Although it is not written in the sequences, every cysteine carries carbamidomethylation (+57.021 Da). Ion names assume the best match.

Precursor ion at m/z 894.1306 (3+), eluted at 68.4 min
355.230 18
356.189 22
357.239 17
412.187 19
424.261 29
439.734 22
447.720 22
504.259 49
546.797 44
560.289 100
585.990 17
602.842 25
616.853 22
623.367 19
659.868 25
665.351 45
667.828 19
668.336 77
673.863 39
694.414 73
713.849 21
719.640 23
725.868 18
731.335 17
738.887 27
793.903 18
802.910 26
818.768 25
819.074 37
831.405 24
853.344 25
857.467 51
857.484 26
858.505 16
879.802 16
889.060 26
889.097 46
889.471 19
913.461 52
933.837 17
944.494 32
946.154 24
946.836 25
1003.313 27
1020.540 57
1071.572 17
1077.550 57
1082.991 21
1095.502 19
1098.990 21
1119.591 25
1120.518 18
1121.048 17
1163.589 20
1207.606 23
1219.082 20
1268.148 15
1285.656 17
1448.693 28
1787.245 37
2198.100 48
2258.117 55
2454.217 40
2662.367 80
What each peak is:
- 623.367: y5
- 694.414: y6 +A
- 857.484: y7 +Y
- 1020.540: y8 +Y
- 1077.550: y9 +G
- 667.828: y11 2+ +QE
- 1448.693: y12 +N
- 2198.100: y19
- 1163.589: y20 2+ +Q
- 2454.217: y21 +Q
- 355.230: b3 +IIQ
- 439.734: b8 2+
- 1119.591: b10 +QL
- 560.289: b10 2+
- 616.853: b11 2+ +I
- 673.863: b12 2+ +N
- 2258.117: b20
- 1219.082: y21-NH3 2+
- 665.351: b12-NH3 2+
- 793.903: b14-NH3 2+
- 1121.048: b20-NH3 2+
ID: IIQQGSHNQLINQEGYYASLYLK
Reliability: 99%
Modified residues: none | Calculated mass: 2679.3657 Da | Precursor mass error: +1.6 ppm | Share of listed intensity explained: 39% | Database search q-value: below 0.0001 | Observed mass: 2679.370 Da

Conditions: organism=Flavobacterium johnsoniae. The study asks what the TamA-like lipoprotein TamL does in the Bacteroidota Flavobacterium johnsoniae, using an IPTG-controlled TamL depletion strain. Cells were grown with IPTG (TamL expressed) or without it (TamL depleted), and outer membrane fractions and outer membrane vesicles were compared by label-free proteomics, with lipidomics and pull-downs as further analyses. Experimental condition: medium: CYE medium. Enzyme used for proteolysis: trypsin. Analysis was carried out on timsTOF Pro.